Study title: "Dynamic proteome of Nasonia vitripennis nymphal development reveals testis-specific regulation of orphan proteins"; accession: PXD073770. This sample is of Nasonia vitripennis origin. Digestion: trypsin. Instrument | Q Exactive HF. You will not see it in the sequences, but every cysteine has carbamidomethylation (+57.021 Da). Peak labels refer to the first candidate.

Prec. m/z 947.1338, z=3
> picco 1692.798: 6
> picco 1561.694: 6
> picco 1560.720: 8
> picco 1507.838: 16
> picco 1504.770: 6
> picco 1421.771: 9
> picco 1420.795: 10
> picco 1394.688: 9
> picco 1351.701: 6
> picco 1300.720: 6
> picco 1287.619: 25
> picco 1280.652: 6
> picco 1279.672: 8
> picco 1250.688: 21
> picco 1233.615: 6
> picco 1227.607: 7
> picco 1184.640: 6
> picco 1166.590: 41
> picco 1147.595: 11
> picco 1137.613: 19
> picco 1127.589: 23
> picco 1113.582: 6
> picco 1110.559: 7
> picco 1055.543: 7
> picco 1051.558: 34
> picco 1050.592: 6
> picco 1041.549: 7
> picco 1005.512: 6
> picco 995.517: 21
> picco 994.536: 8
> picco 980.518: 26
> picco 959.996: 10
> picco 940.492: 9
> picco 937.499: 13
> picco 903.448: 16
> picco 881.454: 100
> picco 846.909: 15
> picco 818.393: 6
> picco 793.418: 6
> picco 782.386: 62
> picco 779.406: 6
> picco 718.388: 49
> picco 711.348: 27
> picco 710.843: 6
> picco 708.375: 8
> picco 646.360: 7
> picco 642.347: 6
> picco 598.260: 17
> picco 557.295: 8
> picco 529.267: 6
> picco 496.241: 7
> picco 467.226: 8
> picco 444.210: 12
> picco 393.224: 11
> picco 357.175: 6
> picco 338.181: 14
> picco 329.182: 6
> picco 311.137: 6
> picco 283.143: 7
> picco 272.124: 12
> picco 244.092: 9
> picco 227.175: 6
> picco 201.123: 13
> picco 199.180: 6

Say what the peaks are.
y2 +YR at 338.181; y3 +E at 467.226; y4 +M at 598.260; y5 +L at 711.348; y6 +A at 782.386; y7 +V at 881.454; y8 +L at 994.536; y9 +G at 1051.558; y10 +D at 1166.590; y11 +I at 1279.672; y12 +D at 1394.688; b5 at 646.360; b6 +F at 793.418; b7 +F at 940.492; b8 +T at 1041.549; b10 +GE at 1227.607; b13 +SMD at 1560.720

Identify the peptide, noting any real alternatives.
FKELQFFTGESMDIDGLVALMEYR
Confidence: fairly high, 90%
Probable co-eluting peptide: YFLGNLASGGAAGATSLCFVYPLDFAR (3+), giving b2 at 311.137; y3 at 393.224; b6 at 708.375; y6 at 718.388; b7 at 779.406; y8 at 980.518; y9 at 1127.589; y10 at 1287.619